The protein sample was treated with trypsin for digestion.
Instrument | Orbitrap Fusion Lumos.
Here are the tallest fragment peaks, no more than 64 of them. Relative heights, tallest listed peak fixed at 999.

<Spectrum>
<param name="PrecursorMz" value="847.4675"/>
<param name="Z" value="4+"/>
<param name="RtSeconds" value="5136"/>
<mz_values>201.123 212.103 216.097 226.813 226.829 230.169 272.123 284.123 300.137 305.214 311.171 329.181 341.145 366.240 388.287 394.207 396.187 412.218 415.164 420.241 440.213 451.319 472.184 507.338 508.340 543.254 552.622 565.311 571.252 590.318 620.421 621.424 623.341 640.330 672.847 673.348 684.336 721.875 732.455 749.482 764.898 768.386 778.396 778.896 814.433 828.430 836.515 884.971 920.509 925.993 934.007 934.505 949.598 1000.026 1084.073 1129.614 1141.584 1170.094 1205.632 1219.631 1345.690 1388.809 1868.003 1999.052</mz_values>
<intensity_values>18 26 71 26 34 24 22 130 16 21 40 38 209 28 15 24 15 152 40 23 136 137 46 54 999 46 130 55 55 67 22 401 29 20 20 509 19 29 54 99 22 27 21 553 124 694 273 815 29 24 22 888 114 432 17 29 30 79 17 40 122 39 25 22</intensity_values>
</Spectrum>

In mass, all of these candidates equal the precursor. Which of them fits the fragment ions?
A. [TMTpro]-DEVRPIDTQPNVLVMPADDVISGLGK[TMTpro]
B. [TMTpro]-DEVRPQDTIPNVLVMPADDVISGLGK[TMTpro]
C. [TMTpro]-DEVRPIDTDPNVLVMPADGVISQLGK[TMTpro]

[TMTpro]-DEVRPIDTDPNVLVMPADGVISQLGK[TMTpro], choice C. How many b and y ions does each candidate match? 7 for A, 5 for B and 24 for C.

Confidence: 0.99
Peaks accounted for: 201.123 -> IS internal, 212.103 -> PN internal, 216.097 -> SQ internal, 272.123 -> DGV internal, 284.123 -> PAD internal, 300.137 -> MPA internal, 305.214 -> cleaved tag, 311.171 -> PNV internal, 329.181 -> ISQ internal, 341.145 -> PADG internal, 415.164 -> MPAD internal, 420.241 -> b1, 440.213 -> PADGV internal, 451.319 -> y1, 508.340 -> y2, 565.311 -> b7(2+), 621.424 -> y3, 673.348 -> b9(2+), 721.875 -> b10(2+), 732.455 -> y4-17, 749.482 -> y4, 778.896 -> b11(2+), 828.430 -> b12(2+), 836.515 -> y5, 884.971 -> b13(2+), 925.993 -> b14-17(2+), 934.505 -> b14(2+), 949.598 -> y6, 1000.026 -> b15(2+), 1084.073 -> b17(2+), 1129.614 -> b7, 1141.584 -> b18(2+), 1170.094 -> b19(2+), 1219.631 -> b20(2+), 1345.690 -> b9, 1388.809 -> y11, 1868.003 -> b14, 1999.052 -> b15